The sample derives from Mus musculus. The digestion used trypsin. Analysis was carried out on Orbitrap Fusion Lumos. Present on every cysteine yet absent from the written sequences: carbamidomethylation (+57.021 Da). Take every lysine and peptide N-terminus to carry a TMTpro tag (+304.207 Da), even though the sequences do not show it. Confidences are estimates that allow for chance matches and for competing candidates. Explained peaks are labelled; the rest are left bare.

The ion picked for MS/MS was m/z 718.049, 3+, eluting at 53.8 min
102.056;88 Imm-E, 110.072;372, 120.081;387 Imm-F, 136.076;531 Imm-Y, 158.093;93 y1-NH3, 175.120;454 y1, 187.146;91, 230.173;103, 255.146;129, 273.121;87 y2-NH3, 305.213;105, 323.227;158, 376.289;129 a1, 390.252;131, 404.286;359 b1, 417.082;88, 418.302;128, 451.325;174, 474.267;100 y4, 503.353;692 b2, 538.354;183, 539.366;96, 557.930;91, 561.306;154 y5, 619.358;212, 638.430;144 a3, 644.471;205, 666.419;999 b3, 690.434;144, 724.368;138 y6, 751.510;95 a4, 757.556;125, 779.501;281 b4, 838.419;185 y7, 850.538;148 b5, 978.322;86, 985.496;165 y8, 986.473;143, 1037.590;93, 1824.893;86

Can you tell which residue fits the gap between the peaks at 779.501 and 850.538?
Peak-to-peak difference 71.037; matches alanine (A), residue mass 71.037.

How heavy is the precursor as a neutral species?
2151.125 Da, where the mass equals 3 times (m/z − 1.00728).

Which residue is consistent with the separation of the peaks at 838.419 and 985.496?
The gap amounts to 147.077; the matching residue is phenylalanine (F) at residue mass 147.068.

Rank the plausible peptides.
VVYLASETFNYSAIDR - 0.99

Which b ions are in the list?
b1, b2, b3, b4 and b5.